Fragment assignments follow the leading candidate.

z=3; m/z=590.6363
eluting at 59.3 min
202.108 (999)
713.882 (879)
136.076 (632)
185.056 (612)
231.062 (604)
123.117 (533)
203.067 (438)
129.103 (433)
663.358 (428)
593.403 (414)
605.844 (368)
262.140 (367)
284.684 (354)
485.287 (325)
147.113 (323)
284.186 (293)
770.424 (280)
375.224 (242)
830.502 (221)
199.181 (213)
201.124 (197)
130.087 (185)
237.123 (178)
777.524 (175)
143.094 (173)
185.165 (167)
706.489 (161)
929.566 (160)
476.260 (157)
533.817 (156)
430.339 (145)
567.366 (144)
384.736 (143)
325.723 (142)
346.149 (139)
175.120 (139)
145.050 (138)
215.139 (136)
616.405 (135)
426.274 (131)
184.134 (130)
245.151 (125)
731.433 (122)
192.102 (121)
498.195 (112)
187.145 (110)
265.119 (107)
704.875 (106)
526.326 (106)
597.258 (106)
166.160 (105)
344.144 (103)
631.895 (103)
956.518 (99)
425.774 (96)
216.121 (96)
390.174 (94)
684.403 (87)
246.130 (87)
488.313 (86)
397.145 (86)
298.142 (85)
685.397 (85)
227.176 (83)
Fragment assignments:
y13^2 713.882
b2 231.062
a2 203.067
y1-18 129.103
y12^2 663.358
y11^2 605.844
y2 262.140
y1 147.113
y14^2 770.424
y3 375.224
y7 830.502
y1-17 130.087
y8 929.566
y13^3 476.260
y9^2 533.817
y5 616.405
y6 731.433
y13-18^2 704.875
b3 344.144
y4 488.313
internal-DSGH 397.145
Suggested sequence: DDLTDSGHVVDKILDK
How sure: near certain
Modifications: none
Elemental formula: C75H124N20O29
Precursor error: +1.6 ppm
Share of listed intensity explained: 41%
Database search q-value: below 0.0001
Protein: 6-phosphogluconate dehydrogenase, decarboxylating (Esi_0159_0020, D7FLC9)
Residues: 253-268
Protein's organism: Ectocarpus siliculosus
Order not shown by the fragments: S6-G7

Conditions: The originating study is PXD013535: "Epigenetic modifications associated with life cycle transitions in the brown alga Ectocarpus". Organism of origin: Ectocarpus siliculosus. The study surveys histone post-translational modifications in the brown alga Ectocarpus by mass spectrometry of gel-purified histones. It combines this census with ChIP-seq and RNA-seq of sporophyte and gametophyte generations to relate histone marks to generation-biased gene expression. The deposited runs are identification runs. Sample conditions: strain: Ec32; material: histones from isolated nuclei; extract: acid-extracted histones, SDS-PAGE gel band, protease digest. Enzymatic digestion was performed using trypsin. The measurements used Q Exactive HF-X as the mass spectrometer and HCD for fragmentation.